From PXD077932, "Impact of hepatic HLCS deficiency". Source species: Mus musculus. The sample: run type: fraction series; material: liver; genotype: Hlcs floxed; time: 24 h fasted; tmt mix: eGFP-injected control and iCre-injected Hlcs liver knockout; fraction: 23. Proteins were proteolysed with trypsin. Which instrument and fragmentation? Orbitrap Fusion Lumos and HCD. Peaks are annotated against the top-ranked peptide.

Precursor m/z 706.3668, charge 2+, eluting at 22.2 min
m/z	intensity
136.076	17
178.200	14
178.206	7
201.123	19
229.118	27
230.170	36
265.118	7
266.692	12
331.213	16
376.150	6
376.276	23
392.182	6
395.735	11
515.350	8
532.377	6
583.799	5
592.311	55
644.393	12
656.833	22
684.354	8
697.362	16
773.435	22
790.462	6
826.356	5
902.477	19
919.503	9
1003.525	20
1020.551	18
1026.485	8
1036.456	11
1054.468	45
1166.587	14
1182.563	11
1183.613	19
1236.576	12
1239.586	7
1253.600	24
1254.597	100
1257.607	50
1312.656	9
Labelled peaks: 376.276 (y1); 532.377 (y2); 790.462 (y4); 395.735 (y4 2+); 919.503 (y5); 1020.551 (y6); 1183.613 (y7); 592.311 (y7 2+); 1312.656 (y8); 656.833 (y8 2+); 229.118 (b2); 392.182 (b3); 1036.456 (b8); 515.350 (y2-NH3); 644.393 (y3-NH3); 773.435 (y4-NH3); 902.477 (y5-NH3); 1003.525 (y6-NH3); 1166.587 (y7-NH3); 583.799 (y7-NH3 2+); 201.123 (a2); 697.362 (precursor-H2O 2+); 265.118 (int. YT); 136.076 (Y immonium); 230.170 (cleaved tag)
Best match: VEYTEEERK[+229.1629]
Est. probability: 99%
Monoisotopic mass: 1410.7194 Da
Matched intensity: 56%
Bond coverage: 7 of 8
From protein: Phenylalanine-4-hydroxylase (Pah, P16331)
Protein's organism: Mus musculus
Observed mass: 1410.719 Da
Stretches of unproven order: none